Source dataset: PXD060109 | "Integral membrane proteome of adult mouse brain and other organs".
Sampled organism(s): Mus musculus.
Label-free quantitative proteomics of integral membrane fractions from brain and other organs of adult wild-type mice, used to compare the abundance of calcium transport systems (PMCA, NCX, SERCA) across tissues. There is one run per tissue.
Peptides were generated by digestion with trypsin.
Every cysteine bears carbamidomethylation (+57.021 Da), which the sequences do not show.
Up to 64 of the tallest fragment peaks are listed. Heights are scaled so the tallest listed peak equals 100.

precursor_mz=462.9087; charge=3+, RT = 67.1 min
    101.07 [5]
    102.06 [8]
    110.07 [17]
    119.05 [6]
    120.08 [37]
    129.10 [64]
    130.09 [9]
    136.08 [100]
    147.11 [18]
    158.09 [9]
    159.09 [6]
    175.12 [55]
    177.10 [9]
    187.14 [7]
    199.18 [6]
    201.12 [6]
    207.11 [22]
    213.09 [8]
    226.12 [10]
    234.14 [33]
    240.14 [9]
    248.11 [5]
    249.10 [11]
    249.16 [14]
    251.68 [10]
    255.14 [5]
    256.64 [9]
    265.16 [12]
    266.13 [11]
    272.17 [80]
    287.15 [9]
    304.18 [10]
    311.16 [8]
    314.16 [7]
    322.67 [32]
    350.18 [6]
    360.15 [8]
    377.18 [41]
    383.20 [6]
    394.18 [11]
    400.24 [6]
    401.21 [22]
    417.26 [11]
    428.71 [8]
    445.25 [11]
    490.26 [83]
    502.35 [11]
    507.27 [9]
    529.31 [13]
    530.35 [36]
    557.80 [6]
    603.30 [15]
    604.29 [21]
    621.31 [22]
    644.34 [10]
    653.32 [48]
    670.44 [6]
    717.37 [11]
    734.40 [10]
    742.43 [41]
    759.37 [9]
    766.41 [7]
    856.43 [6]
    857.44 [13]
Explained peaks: y1 at 175.12, y3 at 377.18, y4 at 490.26, y5 at 653.32, y6 at 766.41, b2 at 266.13, b3 at 394.18, b4 at 507.27, b5 at 621.31, b5 2+ at 311.16, b6 at 734.40, y1-NH3 at 158.09, y3-NH3 at 360.15, b2-H2O at 248.11, b2-NH3 at 249.10, b5-H2O at 603.30, b5-NH3 at 604.29, b6-NH3 at 717.37, a1 at 101.07, int(LS) at 201.12, imm H at 110.07, imm Y at 136.08
Peptide: QHQINIYLSDR
Probability correct: 99%
Modifications: none; Elemental formula: C60H95N19O19; Monoisotopic mass: 1385.7052 Da; Mass error: -0.6 ppm; Explained intensity: 44%; Backbone bonds with an ion: 8 of 10; Protein's organism: Mus musculus; Precursor neutral mass: 1385.704 Da; Stretches of unproven order: Q1-H2, S9-D10